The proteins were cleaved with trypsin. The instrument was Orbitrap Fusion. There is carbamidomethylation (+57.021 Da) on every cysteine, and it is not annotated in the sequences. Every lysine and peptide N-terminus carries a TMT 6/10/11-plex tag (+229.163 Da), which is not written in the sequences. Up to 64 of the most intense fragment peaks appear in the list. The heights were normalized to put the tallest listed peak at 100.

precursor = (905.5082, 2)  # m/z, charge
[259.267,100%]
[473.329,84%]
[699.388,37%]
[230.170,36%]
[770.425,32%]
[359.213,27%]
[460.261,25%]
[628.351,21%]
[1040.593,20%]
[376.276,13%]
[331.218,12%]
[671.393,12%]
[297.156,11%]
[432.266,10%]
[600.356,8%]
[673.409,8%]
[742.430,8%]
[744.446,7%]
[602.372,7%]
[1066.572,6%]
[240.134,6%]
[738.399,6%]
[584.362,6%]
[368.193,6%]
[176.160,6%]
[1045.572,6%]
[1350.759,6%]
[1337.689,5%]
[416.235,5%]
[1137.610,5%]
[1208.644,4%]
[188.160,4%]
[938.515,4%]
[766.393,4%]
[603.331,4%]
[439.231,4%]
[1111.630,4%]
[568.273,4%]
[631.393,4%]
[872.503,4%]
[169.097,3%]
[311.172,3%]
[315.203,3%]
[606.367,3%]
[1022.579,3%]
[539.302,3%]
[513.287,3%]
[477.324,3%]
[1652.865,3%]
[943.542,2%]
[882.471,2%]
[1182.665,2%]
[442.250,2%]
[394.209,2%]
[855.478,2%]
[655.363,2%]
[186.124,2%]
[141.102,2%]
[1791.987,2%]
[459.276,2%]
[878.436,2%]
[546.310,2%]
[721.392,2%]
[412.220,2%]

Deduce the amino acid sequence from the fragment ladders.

Since the precursor at m/z 905.5082 has charge 2+, its neutral mass is 1809.002 Da.

For the y series, read from the C-terminus and start from water plus a proton (19.018):
y1 376.276: +357.258 = K(+229.16)
y2 473.329: +97.053 = P
y3 602.372: +129.043 = E
y4 673.409: +71.037 = A
y5 744.446: +71.037 = A
y6 872.503: +128.057 = Q
y7 943.542: +71.039 = A
y8 1040.593: +97.051 = P
y9 1111.630: +71.037 = A
y10 1182.665: +71.035 = A
y12 1350.759: +168.094 = a gap that fits A + P (order open)
Last y ion to MH+: 459.25 = a gap that fits E + T, after taking off the terminal +229.16 (order open)

Series: b; read from: N-terminus; start: a proton (1.007):
b1 359.213: +358.206 = E with the terminal +229.16
b2 460.261: +101.048 = T
b4 628.351: +168.090 = a gap that fits A + P (order open)
b5 699.388: +71.037 = A
b6 770.425: +71.037 = A
b8 938.515: +168.090 = a gap that fits A + P (order open)
b9 1066.572: +128.057 = Q
b10 1137.610: +71.038 = A
b11 1208.644: +71.034 = A
b12 1337.689: +129.045 = E
The last b ion falls 454.31 short of MH+ minus water, which corresponds to a gap that fits K(+229.16) + P (order open)

Combined: ET{168.090}AAPAQAAEPK. These steps give only the mass of each gap.

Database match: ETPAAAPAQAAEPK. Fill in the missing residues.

PA weighs 168.090, for the gap of 168.090.
Total: 1809.004 Da calculated, 1809.002 Da from the precursor.

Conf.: high
What each peak is: internal PA-CO = 141.102, internal PA = 169.097, tag ion = 230.170, internal PAA = 240.134, internal PAQ = 297.156, internal PAAA = 311.172, a1+ = 331.218, b1+ = 359.213, internal APAQ = 368.193, y1+ = 376.276, a2+ = 432.266, internal PAQAA = 439.231, b2-H2O+ = 442.250, b2+ = 460.261, y2+ = 473.329, b3-H2O+ = 539.302, internal PAQAAE = 568.273, y3-H2O+ = 584.362, a4+ = 600.356, y3+ = 602.372, b4+ = 628.351, a5+ = 671.393, y4+ = 673.409, b5+ = 699.388, a6+ = 742.430, y5+ = 744.446, b6+ = 770.425, y6-NH3+ = 855.478, y6+ = 872.503, b8+ = 938.515, y7+ = 943.542, y8-H2O+ = 1022.579, y8+ = 1040.593, b9+ = 1066.572, y9+ = 1111.630, b10+ = 1137.610, y10+ = 1182.665, b11+ = 1208.644, b12+ = 1337.689, y12+ = 1350.759